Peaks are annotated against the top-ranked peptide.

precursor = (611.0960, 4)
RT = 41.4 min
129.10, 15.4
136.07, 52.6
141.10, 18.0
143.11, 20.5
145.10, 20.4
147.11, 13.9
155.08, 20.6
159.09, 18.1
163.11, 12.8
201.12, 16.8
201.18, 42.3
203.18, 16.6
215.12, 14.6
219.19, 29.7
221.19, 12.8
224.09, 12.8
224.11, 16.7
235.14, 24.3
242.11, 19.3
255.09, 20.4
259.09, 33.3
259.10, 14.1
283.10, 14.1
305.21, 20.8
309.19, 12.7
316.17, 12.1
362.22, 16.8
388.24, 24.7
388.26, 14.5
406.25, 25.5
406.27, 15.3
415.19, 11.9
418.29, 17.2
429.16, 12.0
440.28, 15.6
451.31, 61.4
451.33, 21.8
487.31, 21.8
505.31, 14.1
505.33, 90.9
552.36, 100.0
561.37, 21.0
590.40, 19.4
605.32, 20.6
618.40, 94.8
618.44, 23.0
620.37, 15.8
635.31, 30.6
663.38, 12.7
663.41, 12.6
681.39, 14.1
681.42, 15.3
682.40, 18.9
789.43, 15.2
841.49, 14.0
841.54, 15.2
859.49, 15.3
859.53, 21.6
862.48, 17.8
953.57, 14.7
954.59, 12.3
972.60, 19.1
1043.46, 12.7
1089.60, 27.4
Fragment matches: y1 451.31, y2 552.36, b1 406.27, b2 505.33, b3 618.40, b6 859.53, b7 972.60, y3-H2O 663.38, b2-H2O 487.31, b6-H2O 841.49, b7-H2O 954.59, a3 590.40, internal PGS 242.11, imm. Y 136.07, tag ion 305.21
Candidate peptides:
* [+304.2054]-TVLPGSILYVEGNLETK[+304.2054] (confidence 90%)
Modifications: an iTRAQ 8-plex tag on the N-terminus and an iTRAQ 8-plex tag on K17
Elemental formula: C97[13C]14H185N25[15N]2O33
Theoretical neutral mass: 2440.4039 Da
Precursor mass error: -20.0 ppm
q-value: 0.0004
Precursor neutral mass: 2440.355 Da

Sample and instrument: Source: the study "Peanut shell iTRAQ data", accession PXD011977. Sample origin: Arachis hypogaea. Sample conditions: run type: fraction series; material: shell; extract: high-pH reversed-phase peptide fraction; itraq channels: mixed treatment conditions. Digestion enzyme: trypsin. MS/MS acquired on TripleTOF 5600.